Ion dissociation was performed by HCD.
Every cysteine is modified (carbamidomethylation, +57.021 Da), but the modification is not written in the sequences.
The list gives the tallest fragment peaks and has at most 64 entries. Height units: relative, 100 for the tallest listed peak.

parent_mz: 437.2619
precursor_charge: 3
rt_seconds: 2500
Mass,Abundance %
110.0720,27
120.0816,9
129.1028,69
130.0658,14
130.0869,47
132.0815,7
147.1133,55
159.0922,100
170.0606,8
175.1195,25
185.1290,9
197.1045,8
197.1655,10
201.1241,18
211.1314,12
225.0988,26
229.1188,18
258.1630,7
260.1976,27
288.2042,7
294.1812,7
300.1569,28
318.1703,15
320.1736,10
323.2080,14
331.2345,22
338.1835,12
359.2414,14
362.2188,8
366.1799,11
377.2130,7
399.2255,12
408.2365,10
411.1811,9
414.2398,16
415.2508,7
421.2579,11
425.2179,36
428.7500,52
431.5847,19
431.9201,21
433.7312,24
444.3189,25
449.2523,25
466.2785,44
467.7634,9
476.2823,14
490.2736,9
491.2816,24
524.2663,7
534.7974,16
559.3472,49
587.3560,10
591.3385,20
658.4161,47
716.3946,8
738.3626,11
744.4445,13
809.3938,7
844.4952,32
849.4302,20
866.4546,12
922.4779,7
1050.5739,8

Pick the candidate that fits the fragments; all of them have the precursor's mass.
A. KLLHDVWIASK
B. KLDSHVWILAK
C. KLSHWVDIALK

C, namely KLSHWVDIALK. Tally of matched b and y ions: 3 for A, 8 for B and 15 for C.

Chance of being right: 0.99
Annotated peaks: 147.11 -> y1; 260.20 -> y2; 331.23 -> y3; 444.32 -> y4; 559.35 -> y5; 658.42 -> y6; 844.50 -> y7; 491.28 -> y8^2; 534.80 -> y9^2; 591.34 -> y10^2; 466.28 -> b4; 866.45 -> b7; 433.73 -> b7^2; 490.27 -> b8^2; 1050.57 -> b9; 129.10 -> y1-18; 130.09 -> y1-17; 414.24 -> y7-17^2; 449.25 -> b4-17; 318.17 -> b5-17^2; 849.43 -> b7-17; 425.22 -> b7-17^2; 431.58 -> p-17^3; 185.13 -> internal IA; 197.10 -> internal SH-28; 201.12 -> internal LS; 225.10 -> internal SH; 229.12 -> internal DI; 300.16 -> internal DIA; 320.17 -> internal LSH-18; 338.18 -> internal LSH; 399.23 -> internal VDIA; 411.18 -> internal SHW; 524.27 -> internal LSHW; 110.07 -> imm H; 159.09 -> imm W; 431.92 -> p-17^3 13C